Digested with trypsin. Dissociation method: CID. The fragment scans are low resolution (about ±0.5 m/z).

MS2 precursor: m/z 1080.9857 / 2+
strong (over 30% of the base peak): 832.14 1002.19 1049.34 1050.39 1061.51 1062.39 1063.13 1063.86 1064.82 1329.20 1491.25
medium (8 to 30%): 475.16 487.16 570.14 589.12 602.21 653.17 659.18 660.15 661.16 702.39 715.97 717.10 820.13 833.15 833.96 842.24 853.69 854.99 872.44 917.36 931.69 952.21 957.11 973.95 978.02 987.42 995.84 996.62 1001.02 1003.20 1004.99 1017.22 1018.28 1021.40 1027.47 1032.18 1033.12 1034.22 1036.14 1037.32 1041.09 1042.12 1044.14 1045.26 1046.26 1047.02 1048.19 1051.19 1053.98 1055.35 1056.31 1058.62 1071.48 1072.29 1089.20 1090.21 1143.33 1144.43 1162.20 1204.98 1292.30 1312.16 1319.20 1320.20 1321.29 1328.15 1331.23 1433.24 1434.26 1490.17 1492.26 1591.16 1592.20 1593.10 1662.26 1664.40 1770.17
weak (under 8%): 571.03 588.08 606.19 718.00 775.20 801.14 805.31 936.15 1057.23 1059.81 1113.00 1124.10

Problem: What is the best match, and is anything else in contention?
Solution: {"VAQAEATGNDDSGIDDDLQAR": "very high"}

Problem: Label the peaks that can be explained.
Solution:
- y_4, 487.16
- b_6, 570.14
- y_5, 602.21
- b_7-H2O, 653.17
- y_12^2+, 660.15
- y_6, 717.10
- y_6 13C, 718.00
- y_7, 832.14
- y_7 13C, 833.15
- b_9, 842.24
- y_18^2+, 931.69
- b_10, 957.11
- y_19^2+, 995.84
- y_9, 1002.19
- y_9 13C, 1003.20
- y_10, 1089.20
- y_10 13C, 1090.21
- y_12, 1319.20
- y_12 13C, 1320.20
- b_14, 1329.20
- y_13, 1433.24
- y_13 13C, 1434.26
- y_14, 1490.17
- y_14 13C, 1491.25
- y_16, 1662.26